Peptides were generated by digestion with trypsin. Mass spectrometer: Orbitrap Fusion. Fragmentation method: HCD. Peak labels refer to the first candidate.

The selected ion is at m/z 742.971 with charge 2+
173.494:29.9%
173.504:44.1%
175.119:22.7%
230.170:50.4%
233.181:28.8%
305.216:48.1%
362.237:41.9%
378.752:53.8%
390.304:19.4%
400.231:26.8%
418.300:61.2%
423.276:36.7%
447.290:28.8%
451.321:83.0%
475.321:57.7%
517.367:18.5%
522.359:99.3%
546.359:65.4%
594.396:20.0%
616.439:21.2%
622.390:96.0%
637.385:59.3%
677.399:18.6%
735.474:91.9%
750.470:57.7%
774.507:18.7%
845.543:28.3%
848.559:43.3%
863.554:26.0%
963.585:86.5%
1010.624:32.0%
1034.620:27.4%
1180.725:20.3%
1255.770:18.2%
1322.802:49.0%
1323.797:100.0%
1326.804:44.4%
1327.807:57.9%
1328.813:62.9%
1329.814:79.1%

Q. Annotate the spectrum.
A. 451.32 = y1; 522.36 = y2; 637.39 = y3; 750.47 = y4; 863.55 = y5; 1010.62 = y6; 362.24 = b1; 475.32 = b2; 622.39 = b3; 735.47 = b4; 848.56 = b5; 963.59 = b6; 1034.62 = b7; 845.54 = y5-H2O; 423.28 = y5-H2O²⁺; 594.40 = a3; 305.22 = whole tag

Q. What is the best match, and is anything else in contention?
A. [+304.2071]-GLFIIDAK[+304.2071]
ID confidence: 99%

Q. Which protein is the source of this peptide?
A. Peroxiredoxin-2 (Prdx2, Q61171), residues 128 to 135.

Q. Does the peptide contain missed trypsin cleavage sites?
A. None present.

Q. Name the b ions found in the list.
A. b1, b2, b3, b4, b5, b6 and b7.